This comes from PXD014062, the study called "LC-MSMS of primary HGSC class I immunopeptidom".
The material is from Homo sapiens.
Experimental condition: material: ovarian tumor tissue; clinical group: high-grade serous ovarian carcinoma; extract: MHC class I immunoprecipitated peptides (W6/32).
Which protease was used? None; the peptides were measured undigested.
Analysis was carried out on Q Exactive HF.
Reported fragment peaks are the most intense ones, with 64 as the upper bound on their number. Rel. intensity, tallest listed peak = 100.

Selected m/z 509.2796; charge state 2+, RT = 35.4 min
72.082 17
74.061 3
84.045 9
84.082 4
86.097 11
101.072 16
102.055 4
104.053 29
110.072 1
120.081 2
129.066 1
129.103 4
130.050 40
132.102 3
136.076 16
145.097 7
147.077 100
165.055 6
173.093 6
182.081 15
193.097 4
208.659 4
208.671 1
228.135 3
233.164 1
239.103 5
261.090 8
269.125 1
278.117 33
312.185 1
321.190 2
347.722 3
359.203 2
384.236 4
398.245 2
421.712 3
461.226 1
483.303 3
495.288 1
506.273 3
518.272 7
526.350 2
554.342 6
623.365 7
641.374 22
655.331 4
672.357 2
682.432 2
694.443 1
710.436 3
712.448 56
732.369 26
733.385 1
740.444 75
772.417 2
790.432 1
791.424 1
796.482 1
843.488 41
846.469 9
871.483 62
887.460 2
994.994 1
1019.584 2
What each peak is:
y1 +Q	147.08
y2 +M	278.12
y7	790.43
b2 +VQ	228.14
b3 +R	384.24
b4 +V	483.30
b5 +A	554.34
b6 +S	641.37
b6++	321.19
b7 +V	740.44
b8 +M	871.48
y1-H2O	129.07
y1-NH3	130.05
y2-NH3	261.09
y7-H2O	772.42
b6-H2O	623.37
b6-H2O++	312.19
a5	526.35
a7	712.45
a8	843.49
immonium V	72.08
immonium Q-NH3	84.05
immonium Q	101.07
immonium M	104.05
Interpretation: VQRVASVMQ
Posterior probability: 99%
Molecular formula: C42H76N14O13S; Mass error: +0.9 ppm; Explained intensity: 75%; Bond coverage: 7 of 8; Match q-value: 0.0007; Taxon: Homo sapiens; Observed mass: 1016.545 Da; Residues the ladder does not order: V1-Q2